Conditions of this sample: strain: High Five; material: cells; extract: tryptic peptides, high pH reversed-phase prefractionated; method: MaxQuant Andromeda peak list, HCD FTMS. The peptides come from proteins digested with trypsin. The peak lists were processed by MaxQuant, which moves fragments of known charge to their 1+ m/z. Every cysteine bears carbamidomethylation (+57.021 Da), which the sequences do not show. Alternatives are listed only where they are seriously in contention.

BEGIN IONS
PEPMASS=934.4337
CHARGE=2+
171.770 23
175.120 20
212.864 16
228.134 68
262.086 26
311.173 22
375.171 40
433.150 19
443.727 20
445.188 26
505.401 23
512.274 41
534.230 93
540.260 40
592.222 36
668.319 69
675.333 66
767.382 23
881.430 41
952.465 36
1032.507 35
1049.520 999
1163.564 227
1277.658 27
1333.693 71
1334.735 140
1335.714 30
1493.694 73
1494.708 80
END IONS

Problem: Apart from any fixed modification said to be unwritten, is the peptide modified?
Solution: Yes, modified as follows: oxidation on M3.

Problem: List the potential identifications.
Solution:
  INM[Oxidation]CGLNPANVQYMAR, probability 99%

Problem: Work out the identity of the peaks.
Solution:
- y1, 175.12
- b2, 228.13
- NM[Oxidation] internal, 262.09
- b3-64, 311.17
- b3, 375.17
- CGLN internal, 445.19
- y4, 540.26
- b5, 592.22
- y5, 668.32
- y6, 767.38
- y7, 881.43
- y8, 952.47
- y9, 1049.52
- y10, 1163.56
- y13, 1493.69
- y13 isotope, 1494.71

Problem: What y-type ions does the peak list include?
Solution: y1, y4, y5, y6, y7, y8, y9, y10 and y13.

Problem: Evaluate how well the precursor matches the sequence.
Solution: Calc. m/z 934.4342, error -0.6 ppm.

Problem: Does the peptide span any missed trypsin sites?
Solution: There are none.

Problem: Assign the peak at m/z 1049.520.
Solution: The signal at m/z 1049.520 is annotated y9: the last 9 residues (PANVQYMAR), charge 1+.